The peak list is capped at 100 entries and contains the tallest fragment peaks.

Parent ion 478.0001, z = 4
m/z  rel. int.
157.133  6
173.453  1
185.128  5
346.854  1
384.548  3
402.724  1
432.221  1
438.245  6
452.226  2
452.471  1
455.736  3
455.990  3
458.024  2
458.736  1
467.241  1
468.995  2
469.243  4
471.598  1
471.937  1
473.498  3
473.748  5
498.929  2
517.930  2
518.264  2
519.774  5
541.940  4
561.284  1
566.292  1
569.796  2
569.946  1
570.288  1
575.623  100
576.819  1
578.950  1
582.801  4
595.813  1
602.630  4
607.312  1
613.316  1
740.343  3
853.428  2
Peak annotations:
| m/z | ion |
|---|---|
| 157.133 | a2+ |
| 185.128 | b2+ |
| 346.854 | y8+++ |
| 384.548 | y9+++ |
| 402.724 | y6++ |
| 438.245 | y7++ |
| 473.498 | prec-H2O++++ |
| 473.748 | prec-NH3++++ |
| 498.929 | y12+++ |
| 519.774 | y8++ |
| 541.940 | y13+++ |
| 575.623 | y14+++ |
| 613.316 | y15+++ |
| 740.343 | b7-H2O+ |
| 853.428 | b8-H2O+ |
Top hit: AITEDLDLYATSRERR (very strong, 99%)
Modifications: none
Theoretical neutral mass: 1907.9701 Da
Precursor mass error: +0.6 ppm
Bond coverage: 8 of 15
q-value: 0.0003
From protein: Calcium uptake protein 3, mitochondrial (Micu3, Q9CTY5)
Taxon: Mus musculus
Observed mass: 1907.971 Da

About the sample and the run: The specimen is from Mus musculus. Experimental condition: run type: fraction series; strain: C57BL/6; material: hippocampus; extract: synaptosome fraction; treatment: DSSO cross-linking; fraction: SCX fraction 19. The protease used was trypsin. Tandem mass spectra were obtained on LTQ Orbitrap Elite by means of CID fragmentation.